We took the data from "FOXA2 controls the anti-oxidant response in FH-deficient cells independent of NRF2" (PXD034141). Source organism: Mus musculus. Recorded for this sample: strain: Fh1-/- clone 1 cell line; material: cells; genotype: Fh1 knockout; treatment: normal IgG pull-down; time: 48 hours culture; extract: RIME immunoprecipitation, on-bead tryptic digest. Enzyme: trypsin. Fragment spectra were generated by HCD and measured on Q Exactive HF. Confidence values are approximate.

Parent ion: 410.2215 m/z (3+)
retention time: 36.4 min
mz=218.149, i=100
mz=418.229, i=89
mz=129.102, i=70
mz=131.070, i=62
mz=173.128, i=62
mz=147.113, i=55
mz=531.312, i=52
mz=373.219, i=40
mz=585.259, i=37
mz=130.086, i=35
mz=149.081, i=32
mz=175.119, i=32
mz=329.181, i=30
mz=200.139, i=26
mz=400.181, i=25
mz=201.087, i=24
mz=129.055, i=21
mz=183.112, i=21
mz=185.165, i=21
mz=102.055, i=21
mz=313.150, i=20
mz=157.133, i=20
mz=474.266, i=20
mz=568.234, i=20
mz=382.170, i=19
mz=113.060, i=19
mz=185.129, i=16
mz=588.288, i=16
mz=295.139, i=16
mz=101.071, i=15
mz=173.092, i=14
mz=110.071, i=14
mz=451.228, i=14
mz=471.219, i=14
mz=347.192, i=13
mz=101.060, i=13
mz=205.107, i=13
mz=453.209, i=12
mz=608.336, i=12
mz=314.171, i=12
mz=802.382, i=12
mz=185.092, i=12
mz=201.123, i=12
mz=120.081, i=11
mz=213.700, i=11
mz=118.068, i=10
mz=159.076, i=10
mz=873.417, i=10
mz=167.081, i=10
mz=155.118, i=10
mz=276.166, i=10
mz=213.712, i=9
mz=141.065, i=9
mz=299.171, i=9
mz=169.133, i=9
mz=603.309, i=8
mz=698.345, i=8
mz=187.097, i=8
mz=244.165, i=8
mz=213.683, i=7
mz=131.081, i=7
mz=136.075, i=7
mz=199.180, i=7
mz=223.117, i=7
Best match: PSQSANLLAEAK
Confidence: near certain, 99%
Formula: C52H89N15O19
Theoretical neutral mass: 1227.6459 Da
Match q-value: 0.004
From protein: Immunoglobulin G-binding protein A (spa, P38507)
Protein's organism: Staphylococcus aureus
Precursor neutral mass: 1227.643 Da
Cleavage: one end was not made by the enzyme
Peak labels: y1 147.113, y2 218.149, y3 347.192, y4 418.229, y5 531.312, b2 185.092, b3 313.150, b4 400.181, b5 471.219, b6 585.259, b7 698.345, y1-H2O 129.102, y1-NH3 130.086, y2-H2O 200.139, y2-NH3 201.123, y3-H2O 329.181, b2-H2O 167.081, b3-H2O 295.139, b4-H2O 382.170, b5-H2O 453.209, b6-NH3 568.234, int(SA-CO) 131.081, int(SA-H2O) 141.065, int(LA-CO) 157.133, int(SA) 159.076, int(AE-CO) 173.092, int(LA) 185.129, int(AE) 201.087, int(ANL) 299.171, int(LAE) 314.171, imm(Q) 101.071, imm(E) 102.055